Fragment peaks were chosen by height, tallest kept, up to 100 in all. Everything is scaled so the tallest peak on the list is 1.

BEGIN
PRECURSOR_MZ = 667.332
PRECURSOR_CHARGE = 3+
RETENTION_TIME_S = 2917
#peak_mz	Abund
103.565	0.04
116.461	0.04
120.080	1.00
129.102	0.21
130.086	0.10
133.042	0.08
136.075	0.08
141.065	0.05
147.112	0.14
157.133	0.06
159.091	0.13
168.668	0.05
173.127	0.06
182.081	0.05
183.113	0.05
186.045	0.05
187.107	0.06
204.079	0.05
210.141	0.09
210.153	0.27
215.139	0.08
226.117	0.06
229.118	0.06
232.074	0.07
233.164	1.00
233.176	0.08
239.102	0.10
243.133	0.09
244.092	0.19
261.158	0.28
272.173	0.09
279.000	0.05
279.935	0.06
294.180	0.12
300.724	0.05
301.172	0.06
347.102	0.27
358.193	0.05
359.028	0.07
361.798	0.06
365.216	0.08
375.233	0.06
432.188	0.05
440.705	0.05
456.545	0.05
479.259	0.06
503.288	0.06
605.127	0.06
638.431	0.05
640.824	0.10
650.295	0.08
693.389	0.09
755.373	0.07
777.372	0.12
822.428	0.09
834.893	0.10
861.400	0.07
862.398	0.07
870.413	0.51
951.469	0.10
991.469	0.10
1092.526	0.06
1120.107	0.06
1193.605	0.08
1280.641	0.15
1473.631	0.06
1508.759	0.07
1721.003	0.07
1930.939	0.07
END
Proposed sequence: FIAC[Carbamidomethyl]DISNKEELTNAFK
Confidence in the match: 99%
Calculated mass: 1998.9721 Da
Backbone bonds with an ion: 12 of 16
Observed mass: 1998.974 Da
Fragment assignments:
233.16	a2
120.08	immonium F
870.41	y15^2
261.16	b2
347.10	int. AC[Carbamidomethyl]D
129.10	y1-H2O
1280.64	y11
147.11	y1
294.18	y2
130.09	y1-NH3
951.47	y8
834.89	y14^2
640.82	y11^2
243.13	int. EL
693.39	y6
822.43	y7
133.04	immonium C(cam)
365.22	y3
1193.61	y10
215.14	int. LT
232.07	int. AC[Carbamidomethyl]
1508.76	y13
861.40	y15-H2O^2
479.26	y4
229.12	int. DI
183.11	y3^2
204.08	int. AC[Carbamidomethyl]-CO

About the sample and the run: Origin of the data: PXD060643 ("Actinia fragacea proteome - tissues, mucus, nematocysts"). Sample organism: Actinia fragacea. Proteolytic enzyme: trypsin. The spectra were recorded on Q Exactive HF.